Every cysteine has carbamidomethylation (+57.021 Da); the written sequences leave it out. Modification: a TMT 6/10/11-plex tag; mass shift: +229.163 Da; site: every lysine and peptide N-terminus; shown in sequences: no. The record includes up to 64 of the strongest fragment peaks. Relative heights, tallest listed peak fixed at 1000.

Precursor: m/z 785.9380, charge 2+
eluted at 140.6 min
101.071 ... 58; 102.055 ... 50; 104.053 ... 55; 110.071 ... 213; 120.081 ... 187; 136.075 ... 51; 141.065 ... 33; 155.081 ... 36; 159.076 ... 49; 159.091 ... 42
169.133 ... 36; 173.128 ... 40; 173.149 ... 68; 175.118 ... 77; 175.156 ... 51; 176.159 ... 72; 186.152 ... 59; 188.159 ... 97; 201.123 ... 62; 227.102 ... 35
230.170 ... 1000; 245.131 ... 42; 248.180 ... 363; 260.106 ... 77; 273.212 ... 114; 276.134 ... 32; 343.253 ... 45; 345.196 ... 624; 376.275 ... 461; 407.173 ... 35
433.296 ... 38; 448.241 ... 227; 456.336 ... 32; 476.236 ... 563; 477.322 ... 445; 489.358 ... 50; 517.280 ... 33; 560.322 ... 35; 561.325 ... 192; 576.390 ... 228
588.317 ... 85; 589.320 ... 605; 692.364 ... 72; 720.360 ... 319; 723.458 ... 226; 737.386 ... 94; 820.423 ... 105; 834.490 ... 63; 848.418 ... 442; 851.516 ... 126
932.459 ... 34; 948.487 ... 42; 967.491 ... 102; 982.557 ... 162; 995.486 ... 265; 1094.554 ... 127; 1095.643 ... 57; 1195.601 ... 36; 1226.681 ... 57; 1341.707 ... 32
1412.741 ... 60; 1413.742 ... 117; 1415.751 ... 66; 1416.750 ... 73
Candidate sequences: {"DMLMQFVTK": 0.99}
Modified residues: only the fixed ones; Calculated monoisotopic mass: 1569.8665 Da; Intensity explained: 76%; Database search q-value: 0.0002; Protein match: Dynamin-1 (Dnm1, P39053); Species: Mus musculus; Observed mass: 1569.861 Da; Residues the ladder does not order: none
Ions assigned: 101.071 Q immonium; 104.053 M immonium; 120.081 F immonium; 173.128 internal VT-CO; 201.123 internal VT; 230.170 tag ion; 245.131 internal ML; 260.106 internal MQ; 276.134 internal QF; 345.196 b1; 376.275 y1; 407.173 internal MQF; 448.241 a2; 476.236 b2; 477.322 y2; 561.325 a3; 576.390 y3; 589.320 b3; 692.364 a4; 720.360 b4; 723.458 y4; 820.423 a5; 834.490 y5-NH3; 848.418 b5; 851.516 y5; 967.491 a6; 982.557 y6; 995.486 b6; 1094.554 b7; 1095.643 y7; 1195.601 b8; 1226.681 y8

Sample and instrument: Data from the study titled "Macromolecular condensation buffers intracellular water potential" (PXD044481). Sample from Mus musculus. Recorded for this sample: material: primary lung fibroblasts; tmt channels: control, hypoosmotic, hyperosmotic, low temperature, high temperature (duplicates) mixed in one run. Cleaved with trypsin. Acquired on Q Exactive with HCD.